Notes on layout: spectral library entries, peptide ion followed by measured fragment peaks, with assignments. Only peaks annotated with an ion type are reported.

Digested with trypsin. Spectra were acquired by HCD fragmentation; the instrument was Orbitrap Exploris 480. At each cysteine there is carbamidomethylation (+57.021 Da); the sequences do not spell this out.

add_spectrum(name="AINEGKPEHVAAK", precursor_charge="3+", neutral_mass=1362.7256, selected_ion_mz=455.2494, mz_array=np.array([110.071,129.102,130.086,147.113,157.133,185.128,186.124,216.098,218.150,226.082,244.093,289.187,299.172,301.115,364.162,376.209,388.255,463.230,468.767,524.282,525.319,533.288,534.265,538.282,581.798,590.309,605.304,654.355,733.398,751.409,936.526]), intensity_array=np.array([9,50,7,12,100,15,20,10,9,5,14,11,3,8,6,11,6,9,6,8,6,5,8,3,7,21,10,3,4,65,11]), label=["H immonium","y1-H2O","y1-NH3","y1","a2","b2","int(GK)","int(NE-CO)","y2","int(NE-H2O)","int(NE)","y3","b3","int(NEG)","int(PEH)","y7 2+","y4","int(PEHV)","y9 2+","y10-H2O 2+","y5","y10 2+","int(PEHVA)","b10 2+","y11-NH3 2+","y11 2+","int(PEHVAA)","y6","y7-H2O","y7","y9"])
Estimated probability: 99%